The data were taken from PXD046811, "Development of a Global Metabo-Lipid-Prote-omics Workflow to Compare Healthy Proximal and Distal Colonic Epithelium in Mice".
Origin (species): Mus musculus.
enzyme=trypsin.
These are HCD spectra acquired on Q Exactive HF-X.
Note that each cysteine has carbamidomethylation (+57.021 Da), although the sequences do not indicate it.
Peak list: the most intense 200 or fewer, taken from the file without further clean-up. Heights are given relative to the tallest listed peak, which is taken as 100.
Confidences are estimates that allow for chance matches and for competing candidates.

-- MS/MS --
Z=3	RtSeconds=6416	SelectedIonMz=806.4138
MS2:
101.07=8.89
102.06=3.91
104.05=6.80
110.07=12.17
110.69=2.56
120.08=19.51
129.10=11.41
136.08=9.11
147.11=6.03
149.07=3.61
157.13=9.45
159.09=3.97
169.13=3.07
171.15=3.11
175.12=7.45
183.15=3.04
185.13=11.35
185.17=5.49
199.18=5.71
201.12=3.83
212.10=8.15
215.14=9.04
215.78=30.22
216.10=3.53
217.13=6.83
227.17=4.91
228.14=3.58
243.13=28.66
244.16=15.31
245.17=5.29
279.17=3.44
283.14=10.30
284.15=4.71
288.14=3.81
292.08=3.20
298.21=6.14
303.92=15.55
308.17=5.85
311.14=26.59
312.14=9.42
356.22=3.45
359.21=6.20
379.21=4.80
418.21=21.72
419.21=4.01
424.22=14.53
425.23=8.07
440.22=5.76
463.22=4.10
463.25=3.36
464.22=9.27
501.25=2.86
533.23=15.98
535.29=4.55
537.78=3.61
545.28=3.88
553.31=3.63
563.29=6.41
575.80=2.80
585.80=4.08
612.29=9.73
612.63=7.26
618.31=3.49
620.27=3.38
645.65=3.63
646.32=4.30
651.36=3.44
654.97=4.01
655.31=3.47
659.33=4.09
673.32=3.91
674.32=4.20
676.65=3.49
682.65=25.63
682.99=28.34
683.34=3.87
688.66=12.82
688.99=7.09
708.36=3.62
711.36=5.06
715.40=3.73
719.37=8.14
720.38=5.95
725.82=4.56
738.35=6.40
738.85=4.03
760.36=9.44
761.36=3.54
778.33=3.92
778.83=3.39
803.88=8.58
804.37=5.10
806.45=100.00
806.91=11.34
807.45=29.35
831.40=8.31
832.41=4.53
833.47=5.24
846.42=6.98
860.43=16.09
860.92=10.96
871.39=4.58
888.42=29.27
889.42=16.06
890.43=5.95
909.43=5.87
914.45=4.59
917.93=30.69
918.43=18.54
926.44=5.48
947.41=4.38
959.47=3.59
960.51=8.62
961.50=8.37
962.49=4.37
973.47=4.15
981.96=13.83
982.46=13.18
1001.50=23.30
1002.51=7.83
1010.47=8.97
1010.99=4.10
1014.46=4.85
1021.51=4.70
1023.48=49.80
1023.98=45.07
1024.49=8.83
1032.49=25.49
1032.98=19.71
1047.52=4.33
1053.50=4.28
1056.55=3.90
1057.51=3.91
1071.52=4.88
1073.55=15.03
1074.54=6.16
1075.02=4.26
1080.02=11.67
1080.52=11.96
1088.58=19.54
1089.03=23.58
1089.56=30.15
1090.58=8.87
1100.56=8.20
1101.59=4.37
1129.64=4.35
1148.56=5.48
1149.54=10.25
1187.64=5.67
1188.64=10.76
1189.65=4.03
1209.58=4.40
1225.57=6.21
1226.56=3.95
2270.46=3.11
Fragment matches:
mz,ion
102.06,imm(E)
104.05,imm(M)
120.08,imm(F)
157.13,a2
159.09,imm(W)
175.12,y1
185.13,b2
298.21,b3
418.21,y4
419.21,y4 iso1
501.25,y10^2+
533.23,y5
553.31,b5-H2O
585.80,b10^2+
646.32,y6
659.33,b11^2+
760.36,y7
761.36,y7 iso1
831.40,b7
832.41,b7 iso1
871.39,y9-NH3
888.42,y9
889.42,y9 iso1
890.43,y9 iso2
1001.50,y10
1002.51,y10 iso1
1073.55,b9
1100.56,y11
Shortlist:
1) AIISWMEKNPFVLGANLN(deam)GGER 0.99
Elemental formula: C108H169N29O32S
Monoisotopic mass: 2416.2209 Da
Bonds covered: 13 of 21
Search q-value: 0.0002
From protein: Adipocyte enhancer-binding protein 1 (Aebp1, Q640N1)